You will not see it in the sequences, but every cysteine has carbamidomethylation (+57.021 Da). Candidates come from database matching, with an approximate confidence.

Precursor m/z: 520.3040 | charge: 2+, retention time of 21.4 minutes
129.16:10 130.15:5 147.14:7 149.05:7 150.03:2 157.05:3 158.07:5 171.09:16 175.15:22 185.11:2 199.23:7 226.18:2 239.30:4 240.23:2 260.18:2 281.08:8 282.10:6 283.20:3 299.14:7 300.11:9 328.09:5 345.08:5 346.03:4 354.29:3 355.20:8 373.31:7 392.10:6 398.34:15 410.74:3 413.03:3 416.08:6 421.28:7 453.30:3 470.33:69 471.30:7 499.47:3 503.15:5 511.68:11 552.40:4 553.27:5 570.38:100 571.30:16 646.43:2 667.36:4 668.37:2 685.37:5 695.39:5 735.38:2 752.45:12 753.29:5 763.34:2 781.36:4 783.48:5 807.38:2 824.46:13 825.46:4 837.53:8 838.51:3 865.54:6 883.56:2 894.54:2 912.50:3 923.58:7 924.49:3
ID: EALRALPNR - tentative
What each peak is:
570.38	y5
470.33	b4
175.15	y1
571.30	y5 M+1
511.68	precursor-H2O^2
837.53	a8
471.30	b4 M+1
865.54	b8
453.30	b4-NH3
499.47	y4

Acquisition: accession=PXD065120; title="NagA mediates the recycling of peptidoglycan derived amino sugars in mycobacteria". In terms of species, the sample is from Mycolicibacterium smegmatis. The sample: material: whole cells; medium: Middlebrook 7H9; time: mid-exponential phase (OD600 0.8); genotype: nagA deletion mutant. The protease here was trypsin. For these measurements the instrument was Orbitrap Fusion. Fragment m/z values are accurate only to about 0.5.